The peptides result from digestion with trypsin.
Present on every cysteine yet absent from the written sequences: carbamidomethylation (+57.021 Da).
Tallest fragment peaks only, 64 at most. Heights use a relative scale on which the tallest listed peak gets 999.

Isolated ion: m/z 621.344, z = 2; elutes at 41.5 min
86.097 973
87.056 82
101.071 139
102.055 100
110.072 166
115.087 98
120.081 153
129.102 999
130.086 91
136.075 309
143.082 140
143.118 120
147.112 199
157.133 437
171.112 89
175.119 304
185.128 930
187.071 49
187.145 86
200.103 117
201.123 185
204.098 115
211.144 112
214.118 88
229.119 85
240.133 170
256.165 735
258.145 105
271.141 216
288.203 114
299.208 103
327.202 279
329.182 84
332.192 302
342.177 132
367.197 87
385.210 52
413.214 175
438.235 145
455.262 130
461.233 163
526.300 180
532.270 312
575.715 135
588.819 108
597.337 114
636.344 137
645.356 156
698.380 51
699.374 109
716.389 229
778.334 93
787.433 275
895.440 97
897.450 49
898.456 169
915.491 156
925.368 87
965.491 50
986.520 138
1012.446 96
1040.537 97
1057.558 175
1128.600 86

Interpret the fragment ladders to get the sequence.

Since the precursor at m/z 621.344 has charge 2+, its neutral mass is 1240.673 Da.

Take water plus a proton (19.018) as the start and read the y series from the C-terminus:
y2 204.098: +185.080 = maybe A + N, or G + Q; order not shown
y3 332.192: +128.094 = K
y4 461.233: +129.041 = E
y5 532.270: +71.037 = A
y6 645.356: +113.086 = L/I
y7 716.389: +71.033 = A
y8 787.433: +71.044 = A
y9 915.491: +128.058 = Q
y10 986.520: +71.029 = A
y11 1057.558: +71.038 = A
y12 1128.600: +71.042 = A
End of the y ladder to MH+: 113.08 = L/I

b ions in order from the N-terminus, measured from a proton (1.007):
b2 185.128: +184.121 = maybe A + L/I; order not shown
b3 256.165: +71.037 = A
b4 327.202: +71.037 = A
b5 455.262: +128.060 = Q
b6 526.300: +71.038 = A
b7 597.337: +71.037 = A

So far the sequence reads LAAAQAALAEK[gap 185.080], with masses in place of the unread parts. Leu and Ile weigh the same, so both are written L.

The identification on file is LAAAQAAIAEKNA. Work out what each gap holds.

185.080 Da is NA, whose residues add up to 185.080.
Its calculated mass is 1240.678 Da, and the precursor gives 1240.673.

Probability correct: 99%
Fragment assignments:
immonium L/I	86.097
b(2)	185.128
b(3)	256.165
a(2)	157.133
y(5)	532.270
y(3)	332.192
b(4)	327.202
y(8)	787.433
y(7)	716.389
int AAQ	271.141
b(6)	526.300
y(11)	1057.558
int EK-H2O	240.133
y(9)-NH3	898.456
y(4)	461.233
y(6)	645.356
y(9)	915.491
b(5)-NH3	438.235
int AA	143.082
immonium Q	101.071
y(10)	986.520
int AAAQ	342.177
b(5)	455.262
int AQ	200.103
y(2)	204.098
b(7)	597.337
y(7)-NH3	699.374
int EK	258.145
a(4)	299.208
immonium E	102.055
int AA-CO	115.087
y(11)-NH3	1040.537
int AAA	214.118
y(12)	1128.600
int AEK	329.182
immonium N	87.056
y(8)-H2O++	385.210
y(7)-H2O	698.380
y(2)-NH3	187.071